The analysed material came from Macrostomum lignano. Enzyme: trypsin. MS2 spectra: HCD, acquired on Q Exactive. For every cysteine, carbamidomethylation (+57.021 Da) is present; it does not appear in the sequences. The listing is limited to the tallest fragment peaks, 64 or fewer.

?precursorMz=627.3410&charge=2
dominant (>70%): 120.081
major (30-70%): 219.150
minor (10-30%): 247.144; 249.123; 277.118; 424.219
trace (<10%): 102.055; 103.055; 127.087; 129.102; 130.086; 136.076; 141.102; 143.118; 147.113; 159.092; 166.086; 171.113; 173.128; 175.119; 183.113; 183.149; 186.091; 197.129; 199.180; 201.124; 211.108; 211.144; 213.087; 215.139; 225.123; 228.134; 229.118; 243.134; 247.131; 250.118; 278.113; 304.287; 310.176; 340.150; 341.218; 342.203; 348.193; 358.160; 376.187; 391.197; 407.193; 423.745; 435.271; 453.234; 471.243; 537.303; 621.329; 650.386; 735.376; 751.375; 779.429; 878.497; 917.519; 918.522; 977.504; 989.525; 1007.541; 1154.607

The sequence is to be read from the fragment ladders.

Precursor record: m/z 627.3410 | charge 2+ | neutral mass 1252.667 Da.

In the y series, reading runs from the C-terminus and begins at water plus a proton (19.018):
y1 147.113: +128.095 = K
y2 310.176: +163.063 = Y
y3 424.219: +114.043 = N
y4 537.303: +113.084 = L/I
y5 650.386: +113.083 = L/I
y6 779.429: +129.043 = E
y7 878.497: +99.068 = V
y8 1007.541: +129.044 = E
y9 1154.607: +147.066 = F
Final y -> MH+: 99.07 = V

b ladder from the N-terminus, baseline proton = 1.007:
b2 247.144: +246.137 = perhaps F + V (order unknown)
b3 376.187: +129.043 = E

Peptide match VFEVELINYK; calc. mass 1252.670 Da. Note that the steps do not separate L from I.

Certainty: 99%
Ion assignments: 120.081 is immonium F; 219.150 is a2; 247.144 is b2; 424.219 is y3; 249.123 is internal FE-CO; 277.118 is internal FE; 129.102 is y1-H2O; 537.303 is y4; 310.176 is y2; 201.124 is internal EV-CO; 650.386 is y5; 358.160 is internal EVE; 878.497 is y7; 376.187 is b3; 407.193 is y3-NH3; 1007.541 is y8; 136.076 is immonium Y; 779.429 is y6; 229.118 is internal EV; 342.203 is internal VEL; 147.113 is y1; 250.118 is internal NY-CO; 243.134 is internal EL; 102.055 is immonium E; 471.243 is internal EVEL; 228.134 is internal IN; 130.086 is y1-NH3; 211.108 is internal EV-H2O; 340.150 is internal EVE-H2O; 989.525 is y8-H2O; 225.123 is internal EL-H2O; 391.197 is internal INY; 278.113 is internal NY; 341.218 is internal LIN; 215.139 is internal EL-CO; 348.193 is a3; 1154.607 is y9